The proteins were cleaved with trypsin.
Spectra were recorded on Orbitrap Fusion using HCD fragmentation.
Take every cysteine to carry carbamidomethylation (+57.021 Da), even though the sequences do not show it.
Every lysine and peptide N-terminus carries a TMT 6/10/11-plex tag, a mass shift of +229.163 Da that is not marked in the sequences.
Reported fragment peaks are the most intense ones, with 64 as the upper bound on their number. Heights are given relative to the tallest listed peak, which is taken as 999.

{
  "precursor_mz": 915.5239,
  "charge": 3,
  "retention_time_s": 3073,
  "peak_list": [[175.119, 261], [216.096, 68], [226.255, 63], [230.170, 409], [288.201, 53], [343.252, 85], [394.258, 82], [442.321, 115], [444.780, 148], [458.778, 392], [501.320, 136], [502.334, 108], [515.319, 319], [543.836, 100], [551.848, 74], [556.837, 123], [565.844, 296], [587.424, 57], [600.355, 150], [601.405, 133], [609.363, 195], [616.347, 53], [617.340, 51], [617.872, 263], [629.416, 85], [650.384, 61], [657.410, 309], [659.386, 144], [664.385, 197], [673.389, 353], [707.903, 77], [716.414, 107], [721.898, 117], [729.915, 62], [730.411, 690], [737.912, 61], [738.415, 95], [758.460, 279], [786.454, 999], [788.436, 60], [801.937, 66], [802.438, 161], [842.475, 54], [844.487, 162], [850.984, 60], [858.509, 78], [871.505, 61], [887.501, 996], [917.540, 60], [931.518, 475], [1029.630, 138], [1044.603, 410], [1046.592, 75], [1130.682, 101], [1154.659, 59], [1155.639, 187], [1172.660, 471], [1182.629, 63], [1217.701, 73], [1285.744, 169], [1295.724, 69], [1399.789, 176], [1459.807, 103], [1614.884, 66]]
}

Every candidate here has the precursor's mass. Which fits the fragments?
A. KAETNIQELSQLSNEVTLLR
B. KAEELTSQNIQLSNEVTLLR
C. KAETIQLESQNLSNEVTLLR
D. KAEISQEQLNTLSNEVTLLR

Choice B, KAEELTSQNIQLSNEVTLLR. Count the b and y ions that match: 13 for A, 24 for B, 14 for C and 12 for D.

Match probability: 0.99
What each peak is:
- 175.12: y1
- 216.10: int. SQ
- 230.17: tag ion
- 288.20: y2
- 394.26: b3^2+
- 458.78: b4^2+
- 502.33: y4
- 515.32: b5^2+
- 556.84: b6-18^2+
- 565.84: b6^2+
- 587.42: b1
- 600.36: b7-18^2+
- 601.41: y5
- 609.36: b7^2+
- 664.39: b8-18^2+
- 673.39: b8^2+
- 721.90: b9-17^2+
- 730.41: b9^2+
- 842.48: b11-17^2+
- 844.49: y7
- 850.98: b11^2+
- 931.52: y8
- 1029.63: b5
- 1044.60: y9
- 1130.68: b6
- 1154.66: y10-18
- 1155.64: y10-17
- 1172.66: y10
- 1217.70: b7
- 1285.74: y11
- 1399.79: y12
- 1459.81: b9
- 1614.88: y14